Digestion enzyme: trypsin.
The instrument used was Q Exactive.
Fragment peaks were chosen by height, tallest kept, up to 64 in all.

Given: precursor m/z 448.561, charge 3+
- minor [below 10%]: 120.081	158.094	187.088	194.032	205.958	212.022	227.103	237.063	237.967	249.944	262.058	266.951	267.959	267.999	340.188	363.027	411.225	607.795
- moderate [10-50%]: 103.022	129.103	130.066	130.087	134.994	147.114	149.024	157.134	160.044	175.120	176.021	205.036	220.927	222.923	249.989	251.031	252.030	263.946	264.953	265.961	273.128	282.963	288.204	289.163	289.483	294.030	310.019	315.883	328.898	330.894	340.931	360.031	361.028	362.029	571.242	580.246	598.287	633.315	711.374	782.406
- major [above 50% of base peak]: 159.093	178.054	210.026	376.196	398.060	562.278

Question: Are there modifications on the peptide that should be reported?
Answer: None to report.

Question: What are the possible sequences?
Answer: NEKPELAWSGGR
ID confidence: very high

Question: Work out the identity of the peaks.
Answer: y1 (175.120) | y3 (289.163) | y4 (376.196) | y5 (562.278) | y6 (633.315) | b5 (598.287) | b6 (711.374) | b7 (782.406) | y1-17 (158.094) | y5-17^2+ (273.128) | internal PEL (340.188) | internal PELA (411.225) | Imm-W (159.093)